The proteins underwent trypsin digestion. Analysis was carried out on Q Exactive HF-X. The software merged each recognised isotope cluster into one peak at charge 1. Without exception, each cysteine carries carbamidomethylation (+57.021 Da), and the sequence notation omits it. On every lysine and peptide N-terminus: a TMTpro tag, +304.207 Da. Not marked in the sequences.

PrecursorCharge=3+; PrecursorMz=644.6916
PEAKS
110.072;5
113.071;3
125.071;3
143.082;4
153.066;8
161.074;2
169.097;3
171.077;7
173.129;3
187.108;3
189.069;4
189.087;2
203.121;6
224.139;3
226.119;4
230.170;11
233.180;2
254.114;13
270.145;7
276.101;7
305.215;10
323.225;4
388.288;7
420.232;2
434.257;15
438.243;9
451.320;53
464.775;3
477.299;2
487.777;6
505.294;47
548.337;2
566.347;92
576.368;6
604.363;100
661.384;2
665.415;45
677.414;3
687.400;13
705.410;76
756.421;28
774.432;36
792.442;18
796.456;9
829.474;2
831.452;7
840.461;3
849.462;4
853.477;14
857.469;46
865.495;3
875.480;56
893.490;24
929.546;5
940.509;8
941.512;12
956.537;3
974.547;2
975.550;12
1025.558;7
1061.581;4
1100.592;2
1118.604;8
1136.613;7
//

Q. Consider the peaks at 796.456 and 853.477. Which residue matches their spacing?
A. The gap is 57.021, which matches glycine (G), residue mass 57.021.

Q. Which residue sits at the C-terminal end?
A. K, that is, lysine.

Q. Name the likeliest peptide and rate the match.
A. EAVTSTVSGMVDK
Assignment confidence: secure, 99%

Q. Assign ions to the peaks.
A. int GM-28 at 161.074 | int VS-18 at 169.097 | int TS-18 at 171.077 | int VS at 187.108 | int GM at 189.069 | int TS at 189.087 | int SGM at 276.101 | tag ion at 305.215 | b1 at 434.257 | y1 at 451.320 | a2 at 477.299 | b2 at 505.294 | y2-18 at 548.337 | y2 at 566.347 | a3 at 576.368 | b3 at 604.363 | y3 at 665.415 | a4 at 677.414 | b4-18 at 687.400 | b4 at 705.410 | b5-18 at 774.432 | b5 at 792.442 | y4 at 796.456 | y5 at 853.477 | a6 at 865.495 | b6-18 at 875.480 | b6 at 893.490 | y6 at 940.509 | b7-18 at 974.547 | b8-18 at 1061.581 | b9-18 at 1118.604 | b9 at 1136.613

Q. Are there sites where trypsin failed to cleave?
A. Missed sites: 0.

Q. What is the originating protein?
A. Perilipin (LOC103068007, A0A9F2WB72), residues 131 to 143.

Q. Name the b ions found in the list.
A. b1, b2, b3, b4, b5, b6 and b9.

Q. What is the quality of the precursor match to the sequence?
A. Error in ppm: -0.1 (calculated m/z 644.6916).